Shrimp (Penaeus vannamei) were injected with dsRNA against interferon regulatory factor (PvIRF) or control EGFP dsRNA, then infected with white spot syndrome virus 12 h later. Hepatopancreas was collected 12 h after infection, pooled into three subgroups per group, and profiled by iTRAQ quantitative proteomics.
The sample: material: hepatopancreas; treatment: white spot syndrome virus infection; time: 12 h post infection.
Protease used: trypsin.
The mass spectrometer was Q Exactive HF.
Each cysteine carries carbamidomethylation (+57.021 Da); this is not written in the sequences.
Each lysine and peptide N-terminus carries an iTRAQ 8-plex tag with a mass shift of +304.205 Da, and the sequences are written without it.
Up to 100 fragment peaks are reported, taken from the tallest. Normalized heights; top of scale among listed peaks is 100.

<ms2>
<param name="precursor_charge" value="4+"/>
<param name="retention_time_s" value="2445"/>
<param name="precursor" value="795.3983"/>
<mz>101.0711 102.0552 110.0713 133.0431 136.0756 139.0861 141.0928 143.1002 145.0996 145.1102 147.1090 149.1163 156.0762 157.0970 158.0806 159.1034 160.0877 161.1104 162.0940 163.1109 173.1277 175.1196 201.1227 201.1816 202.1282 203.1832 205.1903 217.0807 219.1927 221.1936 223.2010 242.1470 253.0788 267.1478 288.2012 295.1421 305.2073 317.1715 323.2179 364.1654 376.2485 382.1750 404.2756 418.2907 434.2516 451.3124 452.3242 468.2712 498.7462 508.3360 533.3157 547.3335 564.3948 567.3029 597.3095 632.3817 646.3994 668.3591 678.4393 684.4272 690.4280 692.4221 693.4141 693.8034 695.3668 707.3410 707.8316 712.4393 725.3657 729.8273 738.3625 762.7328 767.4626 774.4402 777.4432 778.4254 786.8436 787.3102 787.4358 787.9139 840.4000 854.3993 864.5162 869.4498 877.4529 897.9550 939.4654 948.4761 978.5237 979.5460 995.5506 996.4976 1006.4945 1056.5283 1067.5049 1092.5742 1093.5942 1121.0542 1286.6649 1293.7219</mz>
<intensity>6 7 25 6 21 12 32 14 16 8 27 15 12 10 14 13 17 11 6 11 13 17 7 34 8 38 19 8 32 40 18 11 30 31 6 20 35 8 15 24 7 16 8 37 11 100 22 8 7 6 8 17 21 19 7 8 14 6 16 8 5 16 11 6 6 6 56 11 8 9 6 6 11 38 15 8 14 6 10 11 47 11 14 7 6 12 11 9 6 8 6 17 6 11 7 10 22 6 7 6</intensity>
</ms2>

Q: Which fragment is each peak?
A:
451.3124,y1 +K
564.3948,y2 +L
995.5506,y7
787.9139,y12^2
869.4498,y13^2 +Y
897.9550,y14^2 +G
948.4761,y15^2 +T
1056.5283,y17^2 +TD
567.3029,b2 +FD
725.3657,b4 +AS
840.4000,b5 +N[+0.9840]
939.4654,b6 +V
996.4976,b7 +G
1067.5049,b8 +A
978.5237,y7-17
102.0552,imm E
110.0713,imm H
136.0756,imm Y

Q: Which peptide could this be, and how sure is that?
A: FDASN[+0.9840]VGATDTGYVDVEHGSESALK, probability 98%

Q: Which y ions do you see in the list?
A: y1, y2, y7, y12, y13, y14, y15 and y17.

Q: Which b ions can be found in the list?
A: b2, b4, b5, b6, b7 and b8.

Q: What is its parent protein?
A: Cathepsin l (C7M84_007518, A0A423TC40), residues 310 to 334; it is shared, with other genes numbering 5.